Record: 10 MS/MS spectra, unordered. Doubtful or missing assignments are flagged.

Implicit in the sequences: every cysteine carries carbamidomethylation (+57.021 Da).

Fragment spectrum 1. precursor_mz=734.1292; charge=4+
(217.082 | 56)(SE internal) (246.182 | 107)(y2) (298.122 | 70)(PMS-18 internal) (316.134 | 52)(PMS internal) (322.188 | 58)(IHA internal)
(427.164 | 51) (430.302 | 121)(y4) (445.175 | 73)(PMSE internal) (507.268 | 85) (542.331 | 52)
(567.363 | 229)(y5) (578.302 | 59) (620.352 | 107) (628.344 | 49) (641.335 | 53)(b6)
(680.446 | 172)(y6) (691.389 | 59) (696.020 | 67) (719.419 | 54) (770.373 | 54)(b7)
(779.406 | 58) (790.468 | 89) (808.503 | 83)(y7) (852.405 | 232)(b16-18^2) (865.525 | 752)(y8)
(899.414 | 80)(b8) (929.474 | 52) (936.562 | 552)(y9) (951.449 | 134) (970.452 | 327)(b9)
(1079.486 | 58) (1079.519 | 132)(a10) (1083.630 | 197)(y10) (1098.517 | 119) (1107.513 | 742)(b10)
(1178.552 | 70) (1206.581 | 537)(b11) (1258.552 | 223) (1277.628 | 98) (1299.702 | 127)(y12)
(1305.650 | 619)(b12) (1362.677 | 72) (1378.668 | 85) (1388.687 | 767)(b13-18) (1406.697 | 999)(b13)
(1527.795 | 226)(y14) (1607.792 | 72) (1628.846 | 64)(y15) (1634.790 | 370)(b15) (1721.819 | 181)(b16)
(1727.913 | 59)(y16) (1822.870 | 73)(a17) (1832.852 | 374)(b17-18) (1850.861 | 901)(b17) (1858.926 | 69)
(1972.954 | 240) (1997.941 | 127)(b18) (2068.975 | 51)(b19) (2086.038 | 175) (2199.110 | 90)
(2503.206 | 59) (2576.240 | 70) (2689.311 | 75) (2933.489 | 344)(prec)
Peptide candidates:
- M[Oxidation]VE[Dehydrated]VLAEEAHVVTPMSEFAGQIHAIVK [uncertain]
- M[Oxidation]VEVLAE[Dehydrated]EAHVVTPMSEFAGQIHAIVK [outside chance]
- M[Oxidation]VEVLAEE[Dehydrated]AHVVTPMSEFAGQIHAIVK [outside chance]
Measured neutral mass: 2932.488 Da

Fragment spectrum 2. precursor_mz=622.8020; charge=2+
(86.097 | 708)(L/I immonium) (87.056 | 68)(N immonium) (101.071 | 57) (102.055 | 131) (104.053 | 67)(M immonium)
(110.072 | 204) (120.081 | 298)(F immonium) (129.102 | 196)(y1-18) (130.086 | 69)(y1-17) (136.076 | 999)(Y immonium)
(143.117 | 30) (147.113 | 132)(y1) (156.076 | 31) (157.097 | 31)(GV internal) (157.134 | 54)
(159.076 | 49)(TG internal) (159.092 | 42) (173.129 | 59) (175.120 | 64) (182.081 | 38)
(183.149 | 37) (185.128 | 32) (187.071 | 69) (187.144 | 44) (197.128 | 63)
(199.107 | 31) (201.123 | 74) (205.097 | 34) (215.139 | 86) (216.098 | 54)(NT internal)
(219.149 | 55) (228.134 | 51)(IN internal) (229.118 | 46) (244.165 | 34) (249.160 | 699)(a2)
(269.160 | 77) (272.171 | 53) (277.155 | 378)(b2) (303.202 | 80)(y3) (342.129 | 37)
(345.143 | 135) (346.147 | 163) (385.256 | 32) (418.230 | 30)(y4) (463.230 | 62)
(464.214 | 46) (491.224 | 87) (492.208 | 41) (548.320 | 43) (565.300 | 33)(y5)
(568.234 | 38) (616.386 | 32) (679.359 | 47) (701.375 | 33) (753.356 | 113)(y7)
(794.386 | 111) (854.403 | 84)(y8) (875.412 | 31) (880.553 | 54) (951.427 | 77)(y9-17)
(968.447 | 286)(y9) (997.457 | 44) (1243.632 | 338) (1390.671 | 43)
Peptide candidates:
- YINTGMFDGVK [secure]
Theoretical neutral mass: 1243.5907 Da
Intensity explained: 61%
Measured neutral mass: 1243.589 Da
Cleavage: one end was not made by the enzyme

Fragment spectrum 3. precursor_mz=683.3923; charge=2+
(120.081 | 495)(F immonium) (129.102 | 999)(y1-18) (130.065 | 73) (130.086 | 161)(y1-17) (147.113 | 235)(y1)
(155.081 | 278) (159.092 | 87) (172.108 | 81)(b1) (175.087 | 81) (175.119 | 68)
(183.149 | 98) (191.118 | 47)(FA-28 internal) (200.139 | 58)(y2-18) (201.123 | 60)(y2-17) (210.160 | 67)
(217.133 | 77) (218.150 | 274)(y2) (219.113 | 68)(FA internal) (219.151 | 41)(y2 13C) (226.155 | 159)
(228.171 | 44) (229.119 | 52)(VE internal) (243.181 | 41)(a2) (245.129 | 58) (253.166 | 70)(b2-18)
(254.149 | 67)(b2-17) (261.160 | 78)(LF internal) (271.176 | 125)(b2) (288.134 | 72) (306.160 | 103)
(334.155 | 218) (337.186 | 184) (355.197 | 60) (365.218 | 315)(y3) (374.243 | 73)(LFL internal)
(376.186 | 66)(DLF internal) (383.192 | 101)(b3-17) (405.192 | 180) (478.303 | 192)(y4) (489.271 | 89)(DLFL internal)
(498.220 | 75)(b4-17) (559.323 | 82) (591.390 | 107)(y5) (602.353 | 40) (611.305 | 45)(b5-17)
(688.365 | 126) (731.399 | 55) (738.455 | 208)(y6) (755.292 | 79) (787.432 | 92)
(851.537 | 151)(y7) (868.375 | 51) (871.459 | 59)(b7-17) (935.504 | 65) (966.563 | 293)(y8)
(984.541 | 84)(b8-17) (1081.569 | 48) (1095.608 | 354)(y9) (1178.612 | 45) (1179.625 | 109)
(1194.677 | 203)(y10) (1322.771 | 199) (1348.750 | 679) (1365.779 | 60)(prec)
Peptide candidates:
- [Carbamyl]-KVEDLFLLFAK [probable]
Theoretical neutral mass: 1364.7704 Da
Intensity explained: 60%
Measured neutral mass: 1364.770 Da

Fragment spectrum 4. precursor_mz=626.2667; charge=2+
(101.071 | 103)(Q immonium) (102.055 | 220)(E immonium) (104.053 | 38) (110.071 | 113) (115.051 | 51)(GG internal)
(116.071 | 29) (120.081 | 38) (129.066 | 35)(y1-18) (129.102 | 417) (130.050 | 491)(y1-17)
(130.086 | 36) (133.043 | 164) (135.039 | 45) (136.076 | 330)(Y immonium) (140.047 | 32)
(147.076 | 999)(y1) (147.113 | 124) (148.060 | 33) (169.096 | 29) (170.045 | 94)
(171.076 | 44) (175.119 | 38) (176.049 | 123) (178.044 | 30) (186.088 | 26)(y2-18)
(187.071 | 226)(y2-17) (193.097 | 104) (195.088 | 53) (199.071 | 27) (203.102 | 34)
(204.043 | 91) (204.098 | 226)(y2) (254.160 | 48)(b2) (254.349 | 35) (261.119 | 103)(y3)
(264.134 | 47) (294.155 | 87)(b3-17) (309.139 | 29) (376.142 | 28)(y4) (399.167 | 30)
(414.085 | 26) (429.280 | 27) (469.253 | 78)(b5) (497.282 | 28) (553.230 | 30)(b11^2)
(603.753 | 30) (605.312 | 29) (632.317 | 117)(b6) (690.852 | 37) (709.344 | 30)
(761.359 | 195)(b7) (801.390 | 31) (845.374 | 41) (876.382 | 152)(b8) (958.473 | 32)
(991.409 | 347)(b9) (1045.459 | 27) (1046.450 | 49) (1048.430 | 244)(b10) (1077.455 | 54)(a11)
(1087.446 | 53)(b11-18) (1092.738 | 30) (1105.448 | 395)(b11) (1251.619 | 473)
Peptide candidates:
- RPGSAYEDDGGQ [secure]
Theoretical neutral mass: 1250.5164 Da
Intensity explained: 63%
Measured neutral mass: 1250.519 Da
Cleavage: one end was not made by the enzyme

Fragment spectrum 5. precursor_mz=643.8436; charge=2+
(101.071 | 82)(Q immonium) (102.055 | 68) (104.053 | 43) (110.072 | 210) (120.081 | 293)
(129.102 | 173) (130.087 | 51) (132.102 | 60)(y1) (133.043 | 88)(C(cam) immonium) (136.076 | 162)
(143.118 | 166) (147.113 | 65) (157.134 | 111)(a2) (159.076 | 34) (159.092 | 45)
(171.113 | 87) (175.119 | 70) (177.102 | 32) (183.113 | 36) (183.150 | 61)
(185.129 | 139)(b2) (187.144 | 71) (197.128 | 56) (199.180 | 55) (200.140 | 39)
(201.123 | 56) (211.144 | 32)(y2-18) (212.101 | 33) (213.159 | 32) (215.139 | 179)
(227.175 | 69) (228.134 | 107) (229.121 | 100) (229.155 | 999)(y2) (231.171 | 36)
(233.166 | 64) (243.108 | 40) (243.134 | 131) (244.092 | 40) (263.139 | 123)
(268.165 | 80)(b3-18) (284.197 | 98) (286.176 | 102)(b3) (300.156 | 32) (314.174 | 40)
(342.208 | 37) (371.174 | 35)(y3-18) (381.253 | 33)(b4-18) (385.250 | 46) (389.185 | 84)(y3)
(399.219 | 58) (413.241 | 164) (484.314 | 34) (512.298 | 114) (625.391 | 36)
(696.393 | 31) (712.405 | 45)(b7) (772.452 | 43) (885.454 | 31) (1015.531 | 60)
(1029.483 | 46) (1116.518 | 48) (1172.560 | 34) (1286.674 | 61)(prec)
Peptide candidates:
- AITIANQVSCPL [secure]
Theoretical neutral mass: 1285.6700 Da
Intensity explained: 34%
Measured neutral mass: 1285.673 Da
Cleavage: one end was not made by the enzyme

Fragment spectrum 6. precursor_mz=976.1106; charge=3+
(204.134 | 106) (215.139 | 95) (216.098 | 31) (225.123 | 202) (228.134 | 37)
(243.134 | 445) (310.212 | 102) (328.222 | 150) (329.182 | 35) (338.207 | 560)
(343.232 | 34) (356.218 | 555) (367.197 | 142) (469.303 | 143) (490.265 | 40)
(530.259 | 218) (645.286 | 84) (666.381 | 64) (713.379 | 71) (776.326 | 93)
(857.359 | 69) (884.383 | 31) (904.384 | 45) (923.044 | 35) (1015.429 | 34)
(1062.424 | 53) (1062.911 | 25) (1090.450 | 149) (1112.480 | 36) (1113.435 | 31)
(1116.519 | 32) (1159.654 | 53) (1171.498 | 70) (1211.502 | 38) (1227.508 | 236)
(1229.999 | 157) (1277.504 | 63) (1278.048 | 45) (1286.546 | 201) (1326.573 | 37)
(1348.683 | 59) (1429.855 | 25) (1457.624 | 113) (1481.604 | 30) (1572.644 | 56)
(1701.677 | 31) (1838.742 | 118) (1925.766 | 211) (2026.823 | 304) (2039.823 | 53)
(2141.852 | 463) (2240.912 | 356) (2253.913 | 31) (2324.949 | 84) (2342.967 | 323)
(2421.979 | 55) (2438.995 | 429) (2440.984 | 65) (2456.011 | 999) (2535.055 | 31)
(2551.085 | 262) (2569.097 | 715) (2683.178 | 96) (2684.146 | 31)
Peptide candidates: not identified
Measured neutral mass: 2925.310 Da

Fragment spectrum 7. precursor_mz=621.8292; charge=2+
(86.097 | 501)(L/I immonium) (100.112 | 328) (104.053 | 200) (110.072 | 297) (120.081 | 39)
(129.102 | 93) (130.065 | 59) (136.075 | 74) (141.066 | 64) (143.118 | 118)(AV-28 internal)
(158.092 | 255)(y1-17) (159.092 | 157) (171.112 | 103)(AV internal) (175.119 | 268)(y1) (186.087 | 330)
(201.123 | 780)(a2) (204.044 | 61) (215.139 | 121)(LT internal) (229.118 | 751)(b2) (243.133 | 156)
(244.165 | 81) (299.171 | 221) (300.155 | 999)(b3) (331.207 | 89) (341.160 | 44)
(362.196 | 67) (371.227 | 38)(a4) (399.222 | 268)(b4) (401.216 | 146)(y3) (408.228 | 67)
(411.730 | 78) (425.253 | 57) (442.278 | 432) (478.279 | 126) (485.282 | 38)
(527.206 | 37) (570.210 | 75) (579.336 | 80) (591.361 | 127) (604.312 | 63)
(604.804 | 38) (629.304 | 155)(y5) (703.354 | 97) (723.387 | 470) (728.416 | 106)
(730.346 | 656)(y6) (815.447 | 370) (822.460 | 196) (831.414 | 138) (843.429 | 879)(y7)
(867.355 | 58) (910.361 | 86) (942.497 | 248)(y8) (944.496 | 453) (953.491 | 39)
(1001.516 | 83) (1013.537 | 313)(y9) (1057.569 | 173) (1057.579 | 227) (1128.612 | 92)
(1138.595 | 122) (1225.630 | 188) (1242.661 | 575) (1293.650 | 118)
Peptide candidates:
- DIAVLTNNPER isolated at M+1 [secure]
Theoretical neutral mass: 1240.6412 Da
Intensity explained: 48%
Measured neutral mass: 1241.644 Da (M+1 peak)

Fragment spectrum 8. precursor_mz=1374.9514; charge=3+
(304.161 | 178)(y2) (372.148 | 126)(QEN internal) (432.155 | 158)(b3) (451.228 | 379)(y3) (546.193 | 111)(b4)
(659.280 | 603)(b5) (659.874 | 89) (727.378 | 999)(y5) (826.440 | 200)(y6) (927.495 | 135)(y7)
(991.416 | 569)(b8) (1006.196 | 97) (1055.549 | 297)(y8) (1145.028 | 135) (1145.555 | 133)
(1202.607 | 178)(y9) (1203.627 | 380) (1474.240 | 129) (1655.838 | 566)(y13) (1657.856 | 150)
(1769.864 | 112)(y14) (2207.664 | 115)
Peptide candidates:
- [Carbamyl]-MQENIANFLNACQEEPFNCNPQDLFQTVYLFER [uncertain]
Measured neutral mass: 4121.832 Da

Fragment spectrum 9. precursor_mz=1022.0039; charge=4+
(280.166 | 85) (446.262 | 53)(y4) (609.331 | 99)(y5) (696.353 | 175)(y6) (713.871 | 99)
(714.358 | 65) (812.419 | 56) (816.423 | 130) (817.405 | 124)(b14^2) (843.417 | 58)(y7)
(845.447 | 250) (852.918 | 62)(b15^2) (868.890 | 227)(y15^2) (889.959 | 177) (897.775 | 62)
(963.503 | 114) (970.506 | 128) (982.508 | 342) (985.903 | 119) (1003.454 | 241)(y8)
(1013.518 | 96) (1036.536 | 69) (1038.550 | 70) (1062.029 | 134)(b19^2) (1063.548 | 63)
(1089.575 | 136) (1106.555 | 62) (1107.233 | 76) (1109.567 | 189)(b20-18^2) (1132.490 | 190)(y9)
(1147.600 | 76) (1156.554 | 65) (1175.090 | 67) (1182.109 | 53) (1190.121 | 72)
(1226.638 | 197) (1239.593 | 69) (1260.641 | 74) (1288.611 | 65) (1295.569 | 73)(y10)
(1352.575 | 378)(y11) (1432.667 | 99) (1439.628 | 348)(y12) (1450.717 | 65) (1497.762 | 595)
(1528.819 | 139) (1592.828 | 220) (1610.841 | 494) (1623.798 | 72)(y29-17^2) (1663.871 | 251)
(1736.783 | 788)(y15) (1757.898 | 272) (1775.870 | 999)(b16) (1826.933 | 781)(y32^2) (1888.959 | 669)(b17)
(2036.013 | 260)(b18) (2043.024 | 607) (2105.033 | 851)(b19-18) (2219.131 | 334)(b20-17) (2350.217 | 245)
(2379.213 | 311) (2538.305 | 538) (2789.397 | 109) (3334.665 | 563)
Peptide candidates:
- MFPGFIEPHQHAIQAAIFSILPSISGYECFSYAEVK [probable]
Theoretical neutral mass: 4083.9903 Da
Intensity explained: 49%
Measured neutral mass: 4083.986 Da
Cleavage: one end was not made by the enzyme

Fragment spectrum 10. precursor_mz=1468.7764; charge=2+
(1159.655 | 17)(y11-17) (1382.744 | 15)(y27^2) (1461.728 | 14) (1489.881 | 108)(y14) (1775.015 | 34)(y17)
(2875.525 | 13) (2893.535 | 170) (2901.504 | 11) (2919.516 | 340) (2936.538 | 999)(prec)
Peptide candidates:
- [Carbamyl]-EANASGVTLFEGLDSILPPSRPSGLPLR [outside chance]
Measured neutral mass: 2935.538 Da

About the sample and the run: Sampled organism(s): Nematostella vectensis. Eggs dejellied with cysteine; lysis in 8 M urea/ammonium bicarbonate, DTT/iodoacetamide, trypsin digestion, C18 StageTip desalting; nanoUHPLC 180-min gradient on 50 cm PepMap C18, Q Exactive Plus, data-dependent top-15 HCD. The protease used was trypsin. Fragment peaks have been charge-reduced to 1+ wherever their charge could be determined.